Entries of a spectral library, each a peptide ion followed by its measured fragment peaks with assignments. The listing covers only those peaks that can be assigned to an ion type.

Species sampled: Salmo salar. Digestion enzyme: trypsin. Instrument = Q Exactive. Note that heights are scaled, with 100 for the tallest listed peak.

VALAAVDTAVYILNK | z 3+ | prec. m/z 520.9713
157.133	22	AL-CO internal
171.113	65	b2
185.128	35	AL internal
244.129	24	y2-NH3
249.160	52	YI-CO internal
256.165	36	ALA internal
261.156	89	y2
277.155	40	YI internal
327.204	27	ALAA internal
355.233	32	b4
374.239	100	y3
398.274	19	a5
426.270	61	b5
487.322	58	y4
525.338	12	b6
640.366	6	b7
650.385	88	y5
723.402	21	b8-H2O
749.454	52	y6
820.495	13	y7
1036.574	14	y9
Confidence: firm